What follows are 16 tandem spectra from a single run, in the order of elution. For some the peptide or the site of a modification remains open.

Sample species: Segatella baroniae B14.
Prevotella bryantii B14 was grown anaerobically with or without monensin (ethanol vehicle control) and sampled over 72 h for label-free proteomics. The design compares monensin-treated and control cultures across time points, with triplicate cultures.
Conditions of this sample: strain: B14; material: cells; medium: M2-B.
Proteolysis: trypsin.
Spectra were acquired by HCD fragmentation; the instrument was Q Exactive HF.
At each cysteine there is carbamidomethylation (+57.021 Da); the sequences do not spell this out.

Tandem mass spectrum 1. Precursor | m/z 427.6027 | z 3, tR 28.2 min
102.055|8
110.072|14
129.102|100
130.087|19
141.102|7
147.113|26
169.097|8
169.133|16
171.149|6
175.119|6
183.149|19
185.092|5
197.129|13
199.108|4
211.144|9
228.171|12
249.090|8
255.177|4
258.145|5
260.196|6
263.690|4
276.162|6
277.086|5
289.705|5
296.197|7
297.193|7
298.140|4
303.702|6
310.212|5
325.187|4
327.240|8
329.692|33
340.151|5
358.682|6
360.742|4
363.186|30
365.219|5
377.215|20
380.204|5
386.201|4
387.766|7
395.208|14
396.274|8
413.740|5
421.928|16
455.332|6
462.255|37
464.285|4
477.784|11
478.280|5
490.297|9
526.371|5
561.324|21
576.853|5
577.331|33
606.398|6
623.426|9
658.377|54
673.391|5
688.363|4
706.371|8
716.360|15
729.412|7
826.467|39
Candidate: KVVKPAPVVSEK - 99%
Mass error: -0.1 ppm
Explained intensity: 69%
Bonds covered: 10 of 11
From protein: N-acetylmuramoyl-L-alanine amidase (PBR_1647, D8DVN9)
Interpreted peaks:
immonium E: 102.055
y1-H2O: 129.102
y1-NH3: 130.087
internal-PA-CO: 141.102
y1: 147.113
internal-PA: 169.097
internal-PV-CO: 169.133
internal-PV: 197.129
b2-NH3: 211.144
b2: 228.171
y2-H2O: 258.145
internal-PVV: 296.197
internal-KPA: 297.193
b6-NH3++: 303.702
b3-NH3: 310.212
b3: 327.240
y6++: 329.692
b7++: 360.742
y3: 363.186
internal-PAPV: 365.219
y8++: 413.740
precursor-NH3+++: 421.928
b4: 455.332
y4: 462.255
internal-PAPVV: 464.285
y9++: 477.784
y5: 561.324
y11++: 576.853
b6-NH3: 606.398
b6: 623.426
y6: 658.377
y7: 729.412
y8: 826.467
Probably mixed in: M[+15.9949]ESITTR [z=2] - y1 175.119, b2 277.086, y3 377.215, y4 490.297, y5 577.331, y6 706.371

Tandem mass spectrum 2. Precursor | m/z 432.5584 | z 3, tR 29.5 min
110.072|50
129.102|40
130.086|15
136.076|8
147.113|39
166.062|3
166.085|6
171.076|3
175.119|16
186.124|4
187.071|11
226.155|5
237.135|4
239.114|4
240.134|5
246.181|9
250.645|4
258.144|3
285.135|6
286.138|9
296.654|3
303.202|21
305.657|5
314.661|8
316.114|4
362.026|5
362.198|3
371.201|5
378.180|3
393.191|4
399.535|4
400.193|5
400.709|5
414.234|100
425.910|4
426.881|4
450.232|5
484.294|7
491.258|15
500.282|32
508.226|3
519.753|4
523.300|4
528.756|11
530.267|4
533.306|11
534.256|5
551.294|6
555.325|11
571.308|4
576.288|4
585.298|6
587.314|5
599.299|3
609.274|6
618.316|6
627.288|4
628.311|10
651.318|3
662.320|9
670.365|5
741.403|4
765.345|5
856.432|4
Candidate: VHFIHGATGSNR - 90%
Mass error: +0.2 ppm
Explained intensity: 16%
Bonds covered: 6 of 11
From protein: Pectinesterase family (PBR_0607, D8DZK1)
Interpreted peaks:
immonium H: 110.072
y1: 175.119
b2: 237.135
y11+++: 399.535
y8++: 400.193
precursor-NH3+++: 426.881
y10++: 530.267
y5: 534.256
y7: 662.320

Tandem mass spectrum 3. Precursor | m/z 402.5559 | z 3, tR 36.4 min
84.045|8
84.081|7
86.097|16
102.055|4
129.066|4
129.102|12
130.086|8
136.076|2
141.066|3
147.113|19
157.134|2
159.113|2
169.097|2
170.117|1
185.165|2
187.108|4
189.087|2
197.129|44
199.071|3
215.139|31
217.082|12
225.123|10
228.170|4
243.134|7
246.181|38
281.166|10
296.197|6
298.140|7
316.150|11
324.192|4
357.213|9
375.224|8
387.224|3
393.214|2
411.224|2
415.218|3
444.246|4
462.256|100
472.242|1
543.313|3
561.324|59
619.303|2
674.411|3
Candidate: QQYDKPSVLK - 55%
Interpreted peaks:
immonium Q-NH3: 84.045
immonium K-NH3: 84.081
immonium L/I: 86.097
y1-H2O: 129.102
y1-NH3: 130.086
immonium Y: 136.076
y1: 147.113
y4-NH3++: 215.139
Probably mixed in: ELVSEVK [z=2] - b2 243.134, y2 246.181, y3 375.224, y4 462.256, y5 561.324, y6 674.411

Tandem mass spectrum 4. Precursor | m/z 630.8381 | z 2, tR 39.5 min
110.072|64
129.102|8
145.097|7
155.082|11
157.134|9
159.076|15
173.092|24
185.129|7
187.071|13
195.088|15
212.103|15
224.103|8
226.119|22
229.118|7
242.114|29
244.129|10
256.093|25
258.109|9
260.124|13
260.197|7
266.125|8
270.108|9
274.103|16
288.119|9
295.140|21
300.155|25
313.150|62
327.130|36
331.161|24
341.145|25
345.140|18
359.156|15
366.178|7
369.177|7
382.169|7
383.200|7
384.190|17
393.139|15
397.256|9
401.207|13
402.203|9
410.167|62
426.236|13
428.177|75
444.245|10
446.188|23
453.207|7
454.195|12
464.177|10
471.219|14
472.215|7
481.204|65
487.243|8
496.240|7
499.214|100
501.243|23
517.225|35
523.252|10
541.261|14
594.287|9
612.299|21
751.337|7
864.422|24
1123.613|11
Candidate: HGALEENIHIK - 90%
Mass error: -0.5 ppm
Explained intensity: 14%
Bonds covered: 6 of 10
From protein: 6,7-dimethyl-8-ribityllumazine synthase (ribH, D8DTB2)
Interpreted peaks:
immonium H: 110.072
y1-H2O: 129.102
b2: 195.088
y2: 260.197
b3: 266.125
y3: 397.256
b9++: 501.243
b7: 751.337
b8: 864.422
y10: 1123.613

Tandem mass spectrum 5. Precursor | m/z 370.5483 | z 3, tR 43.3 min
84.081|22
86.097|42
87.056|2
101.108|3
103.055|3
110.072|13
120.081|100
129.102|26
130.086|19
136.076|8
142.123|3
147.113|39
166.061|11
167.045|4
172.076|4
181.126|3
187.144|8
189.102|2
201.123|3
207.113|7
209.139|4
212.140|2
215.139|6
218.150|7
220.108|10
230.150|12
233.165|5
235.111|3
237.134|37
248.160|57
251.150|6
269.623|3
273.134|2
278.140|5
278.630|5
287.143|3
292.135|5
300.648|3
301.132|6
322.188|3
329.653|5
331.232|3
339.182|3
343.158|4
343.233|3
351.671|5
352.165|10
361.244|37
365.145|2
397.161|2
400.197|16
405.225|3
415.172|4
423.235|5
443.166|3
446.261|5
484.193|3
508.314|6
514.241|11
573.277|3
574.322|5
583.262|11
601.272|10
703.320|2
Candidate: LHATLGADIAK - 99%
Mass error: -0.9 ppm
Explained intensity: 31%
Bonds covered: 8 of 10
From protein: Outer membrane protein (PBR_0332, D8DXY3)
Interpreted peaks:
immonium K-NH3: 84.081
immonium L/I: 86.097
immonium K: 101.108
immonium H: 110.072
y1-H2O: 129.102
y1-NH3: 130.086
y1: 147.113
y2-NH3: 201.123
y2: 218.150
b2: 251.150
b3: 322.188
y3: 331.232
b4-H2O: 405.225
b4: 423.235
y4: 446.261
y6: 574.322
Probably mixed in: VHYNSFITK [z=3] - b2 237.134, y2 248.160, y3 361.244, b3 400.197, y4 508.314, b4 514.241, b5 601.272

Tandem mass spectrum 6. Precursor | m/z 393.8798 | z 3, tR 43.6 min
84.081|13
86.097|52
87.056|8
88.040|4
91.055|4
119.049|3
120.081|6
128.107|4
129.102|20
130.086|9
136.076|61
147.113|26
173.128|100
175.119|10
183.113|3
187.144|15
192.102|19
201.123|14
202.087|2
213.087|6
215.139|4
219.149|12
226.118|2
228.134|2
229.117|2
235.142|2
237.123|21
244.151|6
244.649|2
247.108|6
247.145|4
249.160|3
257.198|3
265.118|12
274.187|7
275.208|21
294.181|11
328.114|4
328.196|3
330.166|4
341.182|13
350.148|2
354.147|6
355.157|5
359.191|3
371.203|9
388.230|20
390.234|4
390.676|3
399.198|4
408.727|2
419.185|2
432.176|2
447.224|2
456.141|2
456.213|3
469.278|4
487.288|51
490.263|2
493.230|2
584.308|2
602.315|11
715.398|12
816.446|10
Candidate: SLYTIDPDKK - 99%
Mass error: -0.6 ppm
Explained intensity: 77%
Bonds covered: 8 of 9
From protein: Putative RagA protein (PBR_0001, D8DXH1)
Interpreted peaks:
immonium K-NH3: 84.081
immonium L/I: 86.097
immonium D: 88.040
y1-H2O: 129.102
y1-NH3: 130.086
immonium Y: 136.076
y1: 147.113
a2: 173.128
b2-H2O: 183.113
internal-TI-CO: 187.144
b2: 201.123
internal-DP: 213.087
internal-TI: 215.139
internal-ID: 229.117
y4-H2O++: 235.142
internal-YT-CO: 237.123
y4++: 244.151
internal-YT-H2O: 247.108
y2-H2O: 257.198
internal-YT: 265.118
y2: 275.208
internal-DPD: 328.114
internal-TID: 330.166
internal-PDK: 341.182
y3: 390.234
y7++: 408.727
b4-H2O: 447.224
internal-DPDK: 456.213
y4-H2O: 469.278
y4: 487.288
y8++: 490.263
internal-YTID: 493.230
y5-H2O: 584.308
y5: 602.315
y6: 715.398
y7: 816.446

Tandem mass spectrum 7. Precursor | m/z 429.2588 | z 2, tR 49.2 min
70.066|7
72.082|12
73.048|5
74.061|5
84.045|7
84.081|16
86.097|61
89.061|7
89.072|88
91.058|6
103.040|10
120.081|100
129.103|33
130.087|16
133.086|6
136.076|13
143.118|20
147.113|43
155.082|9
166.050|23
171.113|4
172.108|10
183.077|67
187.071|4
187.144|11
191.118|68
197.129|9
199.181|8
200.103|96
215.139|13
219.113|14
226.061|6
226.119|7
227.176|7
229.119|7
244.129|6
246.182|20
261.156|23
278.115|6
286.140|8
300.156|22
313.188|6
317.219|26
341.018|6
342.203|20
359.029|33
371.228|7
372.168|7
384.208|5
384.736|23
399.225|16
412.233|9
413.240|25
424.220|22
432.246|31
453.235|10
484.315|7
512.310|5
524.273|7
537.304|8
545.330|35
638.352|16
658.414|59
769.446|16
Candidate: AQLLDAVK - 99%
Mass error: +1.4 ppm
Explained intensity: 56%
Bonds covered: 6 of 7
From protein: D-isomer specific 2-hydroxyacid dehydrogenase, catalytic domain protein (PBR_1994, D8DWG1)
Interpreted peaks:
immonium V: 72.082
immonium Q-NH3: 84.045
immonium K-NH3: 84.081
immonium L/I: 86.097
y1-H2O: 129.103
y1-NH3: 130.087
internal-AV-CO: 143.118
y1: 147.113
internal-AV: 171.113
a2: 172.108
b2-NH3: 183.077
internal-DA: 187.071
internal-LL-CO: 199.181
b2: 200.103
internal-LL: 227.176
internal-LD: 229.119
y2: 246.182
internal-DAV: 286.140
internal-LDA: 300.156
b3: 313.188
y3: 317.219
internal-LLD: 342.203
y7-H2O++: 384.736
internal-LDAV: 399.225
internal-LLDA: 413.240
y4: 432.246
b5-NH3: 524.273
y5: 545.330
y6: 658.414
y7-NH3: 769.446

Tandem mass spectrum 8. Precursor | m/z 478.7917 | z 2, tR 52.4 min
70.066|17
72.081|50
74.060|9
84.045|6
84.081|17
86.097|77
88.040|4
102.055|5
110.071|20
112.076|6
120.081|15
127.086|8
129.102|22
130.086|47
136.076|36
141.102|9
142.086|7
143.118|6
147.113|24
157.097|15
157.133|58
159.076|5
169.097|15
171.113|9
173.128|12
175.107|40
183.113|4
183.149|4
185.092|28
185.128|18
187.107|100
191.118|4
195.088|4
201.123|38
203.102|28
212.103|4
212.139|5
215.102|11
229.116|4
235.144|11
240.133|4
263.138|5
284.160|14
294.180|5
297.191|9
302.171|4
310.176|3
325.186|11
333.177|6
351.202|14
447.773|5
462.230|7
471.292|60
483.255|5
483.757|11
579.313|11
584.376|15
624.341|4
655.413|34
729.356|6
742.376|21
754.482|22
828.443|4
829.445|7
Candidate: TTVALPGGIK - 99%
Mass error: -1.4 ppm
Explained intensity: 61%
Bonds covered: 5 of 9
From protein: Uncharacterized protein (PBR_0464, D8DUI4)
Interpreted peaks:
immonium P: 70.066
immonium V: 72.081
a1: 74.060
immonium K-NH3: 84.081
immonium L/I: 86.097
y1-H2O: 129.102
y1-NH3: 130.086
internal-VA-CO: 143.118
y1: 147.113
internal-AL-CO: 157.133
internal-VA: 171.113
internal-TV-CO: 173.128
a2: 175.107
internal-TV-H2O: 183.113
b2-H2O: 185.092
internal-AL: 185.128
internal-TV: 201.123
b2: 203.102
internal-PGG: 212.103
b3-H2O: 284.160
b3: 302.171
internal-LPGG: 325.186
y5: 471.292
y6: 584.376
y7: 655.413
y8: 754.482

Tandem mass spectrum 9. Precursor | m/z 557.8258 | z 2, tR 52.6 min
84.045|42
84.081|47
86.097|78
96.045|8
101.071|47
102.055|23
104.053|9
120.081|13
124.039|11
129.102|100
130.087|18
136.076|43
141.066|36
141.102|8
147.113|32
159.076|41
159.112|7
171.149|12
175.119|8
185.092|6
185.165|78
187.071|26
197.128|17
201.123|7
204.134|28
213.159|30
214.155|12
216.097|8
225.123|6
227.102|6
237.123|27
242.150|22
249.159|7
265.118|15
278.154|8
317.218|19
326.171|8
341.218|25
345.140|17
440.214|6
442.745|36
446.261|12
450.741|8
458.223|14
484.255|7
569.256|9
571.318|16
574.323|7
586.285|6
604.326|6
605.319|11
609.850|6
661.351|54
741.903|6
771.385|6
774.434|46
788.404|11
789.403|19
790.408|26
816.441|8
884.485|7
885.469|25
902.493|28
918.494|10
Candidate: VLQISQEIGK - 99%
Mass error: -2.1 ppm
Explained intensity: 60%
Bonds covered: 8 of 9
From protein: Putative lipoprotein (PBR_2761, D8DZ48)
Interpreted peaks:
immonium E-H2O: 84.045
immonium K-NH3: 84.081
immonium L/I: 86.097
immonium Q: 101.071
immonium E: 102.055
y1-H2O: 129.102
y1-NH3: 130.087
y1: 147.113
a2: 185.165
y2: 204.134
b2: 213.159
y3: 317.218
b3: 341.218
internal-SQE: 345.140
y8-H2O++: 442.745
y4: 446.261
internal-ISQE: 458.223
y5: 574.323
y6: 661.351
y7: 774.434
y8-H2O: 884.485
y8-NH3: 885.469
y8: 902.493

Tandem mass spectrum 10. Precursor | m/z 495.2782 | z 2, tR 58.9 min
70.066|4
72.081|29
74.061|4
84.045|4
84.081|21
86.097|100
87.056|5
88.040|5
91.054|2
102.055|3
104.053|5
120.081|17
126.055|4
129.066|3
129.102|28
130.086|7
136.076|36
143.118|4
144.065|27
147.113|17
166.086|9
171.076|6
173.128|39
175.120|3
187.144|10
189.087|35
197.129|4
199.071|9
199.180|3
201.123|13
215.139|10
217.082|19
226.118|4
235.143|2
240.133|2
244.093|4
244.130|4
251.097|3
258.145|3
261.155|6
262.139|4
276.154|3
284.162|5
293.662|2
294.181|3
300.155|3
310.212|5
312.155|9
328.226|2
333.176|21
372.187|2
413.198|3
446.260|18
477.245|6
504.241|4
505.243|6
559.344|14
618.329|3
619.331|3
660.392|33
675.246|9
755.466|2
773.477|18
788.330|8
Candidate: DTLTLLGEK - 99%
Mass error: -2.3 ppm
Explained intensity: 57%
Bonds covered: 7 of 8
From protein: Conserved domain protein (PBR_0880, D8DW19)
Interpreted peaks:
immonium T: 74.061
immonium E-H2O: 84.045
immonium K-NH3: 84.081
immonium L/I: 86.097
a1: 88.040
immonium E: 102.055
y1-H2O: 129.102
y1-NH3: 130.086
y1: 147.113
internal-TL-CO: 187.144
a2: 189.087
internal-TL-H2O: 197.129
b2-H2O: 199.071
internal-TL: 215.139
b2: 217.082
y2-H2O: 258.145
y2: 276.154
internal-LGE: 300.155
b3-H2O: 312.155
y3: 333.176
y4: 446.260
y5: 559.344
y6: 660.392
y7-H2O: 755.466
y7: 773.477

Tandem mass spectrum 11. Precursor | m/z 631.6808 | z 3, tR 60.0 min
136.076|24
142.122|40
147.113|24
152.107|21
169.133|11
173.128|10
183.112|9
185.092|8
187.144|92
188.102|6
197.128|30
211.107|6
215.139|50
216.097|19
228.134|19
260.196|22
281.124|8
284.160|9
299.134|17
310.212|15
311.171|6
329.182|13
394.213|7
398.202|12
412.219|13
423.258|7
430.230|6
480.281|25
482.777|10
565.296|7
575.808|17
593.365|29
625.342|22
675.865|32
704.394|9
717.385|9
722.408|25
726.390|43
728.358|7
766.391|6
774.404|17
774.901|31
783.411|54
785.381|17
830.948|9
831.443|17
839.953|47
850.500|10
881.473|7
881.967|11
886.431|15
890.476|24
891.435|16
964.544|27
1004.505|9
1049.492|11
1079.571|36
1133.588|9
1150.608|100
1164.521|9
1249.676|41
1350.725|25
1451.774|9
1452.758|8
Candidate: LTLNTTVADNKELGYIK - 99%
Mass error: -2.6 ppm
Explained intensity: 80%
Bonds covered: 16 of 16
From protein: Uncharacterized protein (PBR_0282, D8DV03)
Interpreted peaks:
immonium Y: 136.076
y1: 147.113
a2: 187.144
internal-NT-CO: 188.102
b2-H2O: 197.128
b2: 215.139
internal-NT: 216.097
internal-LN: 228.134
y2: 260.196
b3-H2O: 310.212
internal-TLN-H2O: 311.171
internal-TLN: 329.182
y3: 423.258
internal-TLNT: 430.230
y4: 480.281
y8++: 482.777
y10++: 575.808
y5: 593.365
y11++: 625.342
y12++: 675.865
y6-H2O: 704.394
y13-H2O++: 717.385
y6: 722.408
y13++: 726.390
y14-H2O++: 774.404
y14-NH3++: 774.901
y14++: 783.411
y15-H2O++: 830.948
y15-NH3++: 831.443
y15++: 839.953
y7: 850.500
y16-H2O++: 881.473
y16-NH3++: 881.967
y16++: 890.476
y8: 964.544
y9: 1079.571
y10-NH3: 1133.588
y10: 1150.608
y11: 1249.676
y12: 1350.725
y13: 1451.774
b14-H2O: 1452.758
Probably mixed in: VDYTGYFGVDK [z=2] - y5 565.296, y6 728.358, y7 785.381, y8 886.431, y9 1049.492, y10 1164.521

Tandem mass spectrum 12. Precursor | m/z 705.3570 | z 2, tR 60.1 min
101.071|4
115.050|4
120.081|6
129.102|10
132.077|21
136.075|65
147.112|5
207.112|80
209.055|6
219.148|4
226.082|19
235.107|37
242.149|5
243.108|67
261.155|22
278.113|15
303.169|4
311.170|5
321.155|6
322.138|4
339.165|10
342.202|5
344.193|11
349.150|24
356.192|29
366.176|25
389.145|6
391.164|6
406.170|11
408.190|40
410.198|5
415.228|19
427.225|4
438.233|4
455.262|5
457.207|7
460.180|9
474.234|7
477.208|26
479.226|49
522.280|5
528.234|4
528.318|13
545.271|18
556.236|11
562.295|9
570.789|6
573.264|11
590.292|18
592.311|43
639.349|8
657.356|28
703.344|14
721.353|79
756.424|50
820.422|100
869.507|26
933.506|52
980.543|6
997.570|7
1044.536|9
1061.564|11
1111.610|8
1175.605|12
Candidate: AYNQLVELAM[+15.9949]NK - 99%
Mass error: -1.8 ppm
Explained intensity: 83%
Bonds covered: 10 of 11
From protein: Putative tetratricopeptide repeat domain protein (PBR_1916, D8DZ11)
Interpreted peaks:
immonium Q: 101.071
y1-H2O: 129.102
immonium Y: 136.075
y1: 147.112
a2: 207.112
b2: 235.107
internal-QL: 242.149
internal-NQ: 243.108
y2: 261.155
internal-YN: 278.113
a3: 321.155
internal-LVE: 342.202
y3-CH4SO: 344.193
b3: 349.150
internal-NQL: 356.192
y3-NH3: 391.164
internal-YNQ: 406.170
y3: 408.190
y4-CH4SO: 415.228
internal-NQLV: 455.262
b4-NH3: 460.180
b4: 477.208
y4: 479.226
y9-H2O++: 522.280
a5: 562.295
b5-NH3: 573.264
b5: 590.292
y5: 592.311
y6-CH4SO: 657.356
y6-H2O: 703.344
y6: 721.353
y7-CH4SO: 756.424
y7: 820.422
y8-CH4SO: 869.507
y8: 933.506
y9-CH4SO: 997.570
y9-NH3: 1044.536
y9: 1061.564
y10-CH4SO: 1111.610
y10: 1175.605

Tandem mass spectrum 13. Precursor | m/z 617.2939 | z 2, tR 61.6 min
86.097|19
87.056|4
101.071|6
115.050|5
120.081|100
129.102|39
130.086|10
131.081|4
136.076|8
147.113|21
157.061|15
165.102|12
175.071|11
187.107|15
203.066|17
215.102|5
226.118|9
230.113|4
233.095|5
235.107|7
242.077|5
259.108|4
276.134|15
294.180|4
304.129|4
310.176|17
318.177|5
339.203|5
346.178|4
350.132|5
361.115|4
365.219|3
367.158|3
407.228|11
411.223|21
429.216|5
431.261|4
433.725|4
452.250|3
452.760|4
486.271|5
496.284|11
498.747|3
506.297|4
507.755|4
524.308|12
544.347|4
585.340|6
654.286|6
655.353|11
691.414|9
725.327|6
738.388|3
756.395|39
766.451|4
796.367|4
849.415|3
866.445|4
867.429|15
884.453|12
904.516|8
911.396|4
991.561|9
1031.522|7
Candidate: SDFQTMLTYK - 99%
Mass error: -1.2 ppm
Explained intensity: 65%
Bonds covered: 8 of 9
From protein: TonB-dependent receptor domain protein (PBR_0805, D8E0I0)
Interpreted peaks:
immonium L/I: 86.097
immonium Q: 101.071
immonium F: 120.081
y1-H2O: 129.102
y1-NH3: 130.086
immonium Y: 136.076
y1: 147.113
a2: 175.071
b2: 203.066
internal-QT: 230.113
internal-TM: 233.095
internal-FQ: 276.134
y2: 310.176
internal-TML: 346.178
b3: 350.132
y3: 411.223
y7-H2O++: 433.725
y4-H2O: 506.297
y8-NH3++: 507.755
y4: 524.308
y5: 655.353
y6-H2O: 738.388
y6: 756.395
y7-H2O: 866.445
y7-NH3: 867.429
y7: 884.453
y8: 1031.522

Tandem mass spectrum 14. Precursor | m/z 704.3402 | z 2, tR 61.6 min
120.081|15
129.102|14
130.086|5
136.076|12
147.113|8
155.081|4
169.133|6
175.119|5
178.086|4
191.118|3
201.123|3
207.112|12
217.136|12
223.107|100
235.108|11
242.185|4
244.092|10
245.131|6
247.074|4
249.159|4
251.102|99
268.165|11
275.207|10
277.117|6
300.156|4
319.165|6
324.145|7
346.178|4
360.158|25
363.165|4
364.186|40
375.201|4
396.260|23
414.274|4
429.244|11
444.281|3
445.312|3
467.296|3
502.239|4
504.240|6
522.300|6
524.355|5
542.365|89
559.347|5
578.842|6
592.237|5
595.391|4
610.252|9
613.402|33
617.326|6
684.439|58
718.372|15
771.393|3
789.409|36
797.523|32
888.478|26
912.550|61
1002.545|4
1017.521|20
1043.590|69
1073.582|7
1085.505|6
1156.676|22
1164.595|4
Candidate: GDAFEVATLEAER - 90%
Mass error: -1.4 ppm
Explained intensity: 14%
Bonds covered: 9 of 12
From protein: Putative outer membrane protein, OMP85 family (PBR_2834, D8DT81)
Interpreted peaks:
immonium F: 120.081
y1: 175.119
b3: 244.092
y3: 375.201
y4: 504.240
y5: 617.326
y6: 718.372
y7-H2O: 771.393
y7: 789.409
y8: 888.478
y9: 1017.521
y10: 1164.595
Probably mixed in: SYIMDIAAPGLKK [z=2] - y1 147.113, b2 251.102, y2 275.207, b3 364.186, y4 445.312, y5 542.365, b5 610.252, y6 613.402, y7 684.439, y8 797.523, y9 912.550, y10 1043.590, y11 1156.676

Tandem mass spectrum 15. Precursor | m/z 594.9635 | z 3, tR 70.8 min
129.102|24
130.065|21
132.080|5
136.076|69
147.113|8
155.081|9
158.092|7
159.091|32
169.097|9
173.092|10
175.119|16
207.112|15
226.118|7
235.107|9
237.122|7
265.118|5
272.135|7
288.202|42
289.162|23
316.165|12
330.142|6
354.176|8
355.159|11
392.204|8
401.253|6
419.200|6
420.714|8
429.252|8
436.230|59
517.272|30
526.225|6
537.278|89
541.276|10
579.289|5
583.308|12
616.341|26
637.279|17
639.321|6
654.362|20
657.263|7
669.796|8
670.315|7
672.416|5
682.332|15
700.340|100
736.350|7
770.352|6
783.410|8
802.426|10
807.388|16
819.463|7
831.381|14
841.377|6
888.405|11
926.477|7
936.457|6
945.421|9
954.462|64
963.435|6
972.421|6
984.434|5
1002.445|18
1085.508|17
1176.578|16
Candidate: EAFMKPYNWVNDLR - 90%
Mass error: +7.1 ppm
Explained intensity: 25%
Bonds covered: 6 of 13
From protein: Putative RagA protein (PBR_0001, D8DXH1)
Interpreted peaks:
immonium Y: 136.076
y1-NH3: 158.092
immonium W: 159.091
a2: 173.092
y1: 175.119
y2: 288.202
b3-H2O: 330.142
y4: 517.272
y5: 616.341
y6: 802.426
b8-H2O: 963.435
y9: 1176.578
Probably mixed in: IPAFPGAEGGGMYTFGGR [z=3] - y3 289.162, b4 429.252, y4 436.230, y5 537.278, b7 654.362, y6 700.340, y7 831.381, y8 888.405, y9 945.421, b11 954.462, y10 1002.445, b12 1085.508

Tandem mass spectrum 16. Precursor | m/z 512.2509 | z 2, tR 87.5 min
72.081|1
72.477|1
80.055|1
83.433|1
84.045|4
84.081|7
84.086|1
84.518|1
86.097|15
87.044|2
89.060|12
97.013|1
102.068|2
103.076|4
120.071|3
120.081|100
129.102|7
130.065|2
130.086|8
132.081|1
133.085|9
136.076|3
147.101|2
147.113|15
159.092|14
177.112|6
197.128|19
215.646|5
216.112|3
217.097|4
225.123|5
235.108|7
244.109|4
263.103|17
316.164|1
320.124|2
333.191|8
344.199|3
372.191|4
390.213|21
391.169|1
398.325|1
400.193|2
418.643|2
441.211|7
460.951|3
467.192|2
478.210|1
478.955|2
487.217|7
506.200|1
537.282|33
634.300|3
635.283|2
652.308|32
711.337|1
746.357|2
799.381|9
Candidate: [-17.0265]-QLFDFGWK - 99%
Mass error: +1.1 ppm
Explained intensity: 81%
Bonds covered: 6 of 7
From protein: Glycosyl hydrolase, family 2 (PBR_0787, D8E0G2)
Interpreted peaks:
a1: 84.045
immonium K-NH3: 84.081
immonium L/I: 86.097
immonium F: 120.081
y1-H2O: 129.102
y1-NH3: 130.086
y1: 147.113
immonium W: 159.092
a2: 197.128
internal-GW-CO: 216.112
b2: 225.123
internal-FD-CO: 235.108
internal-GW: 244.109
internal-FD: 263.103
y2-NH3: 316.164
internal-DFG: 320.124
y2: 333.191
a3: 344.199
b3: 372.191
y3: 390.213
y6++: 400.193
internal-FDFG: 467.192
b4: 487.217
internal-DFGW: 506.200
y4: 537.282
y5-H2O: 634.300
y5-NH3: 635.283
y5: 652.308
y6: 799.381